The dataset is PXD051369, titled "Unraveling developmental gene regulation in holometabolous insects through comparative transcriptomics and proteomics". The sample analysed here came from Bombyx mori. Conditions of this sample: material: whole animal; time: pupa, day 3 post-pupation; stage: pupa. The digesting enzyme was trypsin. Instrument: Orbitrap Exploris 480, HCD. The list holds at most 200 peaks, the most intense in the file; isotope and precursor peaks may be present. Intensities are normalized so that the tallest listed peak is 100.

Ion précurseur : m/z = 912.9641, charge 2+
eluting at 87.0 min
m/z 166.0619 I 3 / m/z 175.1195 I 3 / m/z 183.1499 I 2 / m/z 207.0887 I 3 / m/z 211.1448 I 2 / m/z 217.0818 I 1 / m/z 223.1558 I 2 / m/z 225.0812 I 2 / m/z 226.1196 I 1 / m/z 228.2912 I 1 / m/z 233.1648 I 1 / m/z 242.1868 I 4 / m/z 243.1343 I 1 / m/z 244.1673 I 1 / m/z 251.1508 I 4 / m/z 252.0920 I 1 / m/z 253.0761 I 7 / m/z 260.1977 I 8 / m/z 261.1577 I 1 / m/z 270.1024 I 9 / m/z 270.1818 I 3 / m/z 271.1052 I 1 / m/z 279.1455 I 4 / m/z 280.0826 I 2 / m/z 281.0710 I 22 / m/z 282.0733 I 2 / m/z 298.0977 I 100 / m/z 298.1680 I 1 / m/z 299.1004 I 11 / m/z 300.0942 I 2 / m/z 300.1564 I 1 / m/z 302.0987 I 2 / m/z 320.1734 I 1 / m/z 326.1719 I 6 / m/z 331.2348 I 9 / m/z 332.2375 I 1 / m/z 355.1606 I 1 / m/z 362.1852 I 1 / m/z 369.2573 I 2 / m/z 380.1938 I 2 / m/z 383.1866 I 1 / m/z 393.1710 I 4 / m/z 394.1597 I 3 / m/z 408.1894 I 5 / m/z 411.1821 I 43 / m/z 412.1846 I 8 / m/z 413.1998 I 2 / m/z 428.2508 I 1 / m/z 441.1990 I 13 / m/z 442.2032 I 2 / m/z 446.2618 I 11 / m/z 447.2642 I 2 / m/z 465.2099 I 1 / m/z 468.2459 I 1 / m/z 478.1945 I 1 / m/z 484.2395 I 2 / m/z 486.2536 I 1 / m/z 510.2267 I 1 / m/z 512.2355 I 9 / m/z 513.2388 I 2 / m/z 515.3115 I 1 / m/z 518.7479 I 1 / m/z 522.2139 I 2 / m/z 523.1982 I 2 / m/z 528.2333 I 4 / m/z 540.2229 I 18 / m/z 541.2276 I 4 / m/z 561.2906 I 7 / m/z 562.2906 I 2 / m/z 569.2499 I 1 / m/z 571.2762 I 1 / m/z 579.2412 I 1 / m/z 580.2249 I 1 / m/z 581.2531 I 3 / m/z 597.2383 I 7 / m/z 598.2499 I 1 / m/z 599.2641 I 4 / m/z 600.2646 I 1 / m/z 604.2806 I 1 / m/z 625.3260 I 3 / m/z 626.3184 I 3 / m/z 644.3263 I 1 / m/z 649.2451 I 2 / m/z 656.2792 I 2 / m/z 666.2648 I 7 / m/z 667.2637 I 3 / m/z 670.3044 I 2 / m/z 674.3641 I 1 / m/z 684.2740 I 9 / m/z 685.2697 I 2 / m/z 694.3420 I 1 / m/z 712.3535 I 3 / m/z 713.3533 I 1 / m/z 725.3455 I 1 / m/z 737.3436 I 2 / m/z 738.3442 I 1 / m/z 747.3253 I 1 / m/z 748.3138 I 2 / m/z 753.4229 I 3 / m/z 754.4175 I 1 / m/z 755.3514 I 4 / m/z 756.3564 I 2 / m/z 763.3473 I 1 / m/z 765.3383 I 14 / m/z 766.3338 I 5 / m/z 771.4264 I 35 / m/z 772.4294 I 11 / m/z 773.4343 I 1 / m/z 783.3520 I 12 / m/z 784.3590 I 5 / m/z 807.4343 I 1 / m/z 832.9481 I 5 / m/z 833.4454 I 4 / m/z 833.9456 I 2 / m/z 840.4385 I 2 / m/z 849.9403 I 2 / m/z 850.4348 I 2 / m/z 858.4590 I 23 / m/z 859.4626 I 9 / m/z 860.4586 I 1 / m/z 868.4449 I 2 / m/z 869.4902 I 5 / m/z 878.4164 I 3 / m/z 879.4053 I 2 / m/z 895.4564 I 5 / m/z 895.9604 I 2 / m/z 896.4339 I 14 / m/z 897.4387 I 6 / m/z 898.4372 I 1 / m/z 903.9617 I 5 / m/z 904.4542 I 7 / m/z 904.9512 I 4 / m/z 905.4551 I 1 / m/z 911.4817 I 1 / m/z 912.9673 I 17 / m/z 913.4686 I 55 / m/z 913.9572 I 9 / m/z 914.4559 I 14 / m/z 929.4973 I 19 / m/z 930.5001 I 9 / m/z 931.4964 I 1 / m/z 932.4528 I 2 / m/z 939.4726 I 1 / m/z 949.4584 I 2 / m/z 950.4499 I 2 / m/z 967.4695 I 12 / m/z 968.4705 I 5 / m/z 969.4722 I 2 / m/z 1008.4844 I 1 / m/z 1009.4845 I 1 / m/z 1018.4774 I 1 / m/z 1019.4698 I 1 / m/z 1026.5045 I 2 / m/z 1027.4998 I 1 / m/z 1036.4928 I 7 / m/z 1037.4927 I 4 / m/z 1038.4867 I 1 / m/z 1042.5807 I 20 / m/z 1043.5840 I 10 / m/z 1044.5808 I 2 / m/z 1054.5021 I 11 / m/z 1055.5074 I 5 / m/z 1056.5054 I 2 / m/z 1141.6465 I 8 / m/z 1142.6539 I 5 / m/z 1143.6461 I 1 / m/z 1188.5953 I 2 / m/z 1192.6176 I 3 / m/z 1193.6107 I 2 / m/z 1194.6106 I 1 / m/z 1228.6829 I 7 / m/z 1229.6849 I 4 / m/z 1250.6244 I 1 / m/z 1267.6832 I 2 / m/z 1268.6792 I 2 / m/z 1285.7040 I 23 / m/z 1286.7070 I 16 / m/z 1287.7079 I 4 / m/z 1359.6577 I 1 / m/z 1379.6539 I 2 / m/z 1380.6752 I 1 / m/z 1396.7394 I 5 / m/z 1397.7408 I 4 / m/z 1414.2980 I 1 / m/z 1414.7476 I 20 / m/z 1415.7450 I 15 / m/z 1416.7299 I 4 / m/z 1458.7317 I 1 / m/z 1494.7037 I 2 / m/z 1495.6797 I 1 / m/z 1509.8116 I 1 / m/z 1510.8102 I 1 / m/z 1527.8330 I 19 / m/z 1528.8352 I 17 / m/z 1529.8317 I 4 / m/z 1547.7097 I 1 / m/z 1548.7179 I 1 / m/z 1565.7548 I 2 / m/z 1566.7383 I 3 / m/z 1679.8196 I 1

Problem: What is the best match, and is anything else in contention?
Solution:
- C[Carbamidomethyl]HLEGSVLASPLDDALK (prob. 99%)

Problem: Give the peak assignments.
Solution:
183.1499,int(PL-CO)
211.1448,int(PL)
223.1558,int(HL-CO)
242.1868,y2-H2O
243.1343,int(LE)
251.1508,int(HL)
260.1977,y2
270.1024,a2
271.1052,a2 13C
298.0977,b2
299.1004,b2 13C
300.1564,int(LEG)
302.0987,int(DDA)
326.1719,int(PLD)
331.2348,y3
332.2375,y3 13C
362.1852,int(HLE-H2O)
380.1938,int(HLE)
383.1866,a3
393.1710,b3-H2O
411.1821,b3
412.1846,b3 13C
428.2508,y4-H2O
441.1990,int(PLDD)
442.2032,int(PLDD) 13C
446.2618,y4
447.2642,y4 13C
484.2395,b9++
512.2355,int(PLDDA)
513.2388,int(PLDDA) 13C
518.7479,b10-H2O++
522.2139,b4-H2O
540.2229,b4
541.2276,b4 13C
561.2906,y5
562.2906,y5 13C
579.2412,b5-H2O
656.2792,a6
666.2648,b6-H2O
667.2637,b6-H2O 13C
684.2740,b6
753.4229,y7-H2O
755.3514,a7
756.3564,a7 13C
765.3383,b7-H2O
771.4264,y7
772.4294,y7 13C
773.4343,y7 13C2
783.3520,b7
784.3590,b7 13C
832.9481,y16++
833.4454,y16++ 13C
833.9456,y16++ 13C2
858.4590,y8
859.4626,y8 13C
860.4586,y8 13C2
878.4164,b8-H2O
896.4339,b8
897.4387,b8 13C
898.4372,b8 13C2
903.9617,parent-H2O++
904.4542,parent-NH3++
904.9512,parent-NH3++ 13C
905.4551,parent-NH3++ 13C2
912.9673,parent++
929.4973,y9
930.5001,y9 13C
931.4964,y9 13C2
939.4726,a9
949.4584,b9-H2O
967.4695,b9
968.4705,b9 13C
969.4722,b9 13C2
1026.5045,a10
1027.4998,a10 13C
1036.4928,b10-H2O
1037.4927,b10-H2O 13C
1042.5807,y10
1043.5840,y10 13C
1044.5808,y10 13C2
1054.5021,b10
1055.5074,b10 13C
1056.5054,b10 13C2
1141.6465,y11
1142.6539,y11 13C
1228.6829,y12
1229.6849,y12 13C
1267.6832,y13-H2O
1268.6792,y13-NH3
1285.7040,y13
1286.7070,y13 13C
1287.7079,y13 13C2
1396.7394,y14-H2O
1397.7408,y14-H2O 13C
1414.7476,y14
1415.7450,y14 13C
1494.7037,b14
1509.8116,y15-H2O
1510.8102,y15-NH3
1527.8330,y15
1528.8352,y15 13C
1529.8317,y15 13C2
1547.7097,b15-H2O
1548.7179,b15-H2O 13C

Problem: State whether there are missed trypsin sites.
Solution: No, none.

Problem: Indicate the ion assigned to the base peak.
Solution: Peak at m/z 298.0977, assigned b2: the first 2 residues (CH), charge 1+.